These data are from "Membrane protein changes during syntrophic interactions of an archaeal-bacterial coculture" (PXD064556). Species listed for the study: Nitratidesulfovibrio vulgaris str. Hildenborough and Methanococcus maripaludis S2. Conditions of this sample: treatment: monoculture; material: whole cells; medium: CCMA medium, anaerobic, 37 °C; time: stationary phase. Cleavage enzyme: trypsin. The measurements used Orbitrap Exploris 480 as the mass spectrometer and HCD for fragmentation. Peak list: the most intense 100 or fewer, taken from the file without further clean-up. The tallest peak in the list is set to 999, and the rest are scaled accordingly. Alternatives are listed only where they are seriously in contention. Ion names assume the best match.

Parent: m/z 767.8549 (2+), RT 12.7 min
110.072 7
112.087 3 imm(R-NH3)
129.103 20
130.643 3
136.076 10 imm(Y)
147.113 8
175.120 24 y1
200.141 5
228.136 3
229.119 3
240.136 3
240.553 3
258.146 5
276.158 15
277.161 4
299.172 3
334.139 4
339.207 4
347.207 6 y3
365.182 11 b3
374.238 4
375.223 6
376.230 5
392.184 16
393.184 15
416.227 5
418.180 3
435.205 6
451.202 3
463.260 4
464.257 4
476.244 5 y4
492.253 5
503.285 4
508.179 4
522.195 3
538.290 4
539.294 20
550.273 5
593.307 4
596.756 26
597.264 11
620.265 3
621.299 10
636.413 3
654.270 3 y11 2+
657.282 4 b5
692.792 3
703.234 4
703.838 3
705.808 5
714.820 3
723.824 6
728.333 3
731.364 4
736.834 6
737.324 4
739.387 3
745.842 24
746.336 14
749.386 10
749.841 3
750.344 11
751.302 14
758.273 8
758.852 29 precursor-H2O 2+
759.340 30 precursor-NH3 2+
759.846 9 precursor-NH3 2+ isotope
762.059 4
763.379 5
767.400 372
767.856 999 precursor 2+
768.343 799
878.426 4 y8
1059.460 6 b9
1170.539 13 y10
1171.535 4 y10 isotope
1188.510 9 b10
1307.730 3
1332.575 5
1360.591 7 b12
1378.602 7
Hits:
- KVDYETATEETAR with a sodium ion in place of a proton (+21.982 Da); the site is not settled (confidence 0.90)
Source protein: Tungsten-containing formylmethanofuran dehydrogenase 2 subunit B (fwdB, Q6LWL8)
Residues: 66-78
Protein's organism: Methanococcus maripaludis
Precursor neutral mass: 1533.695 Da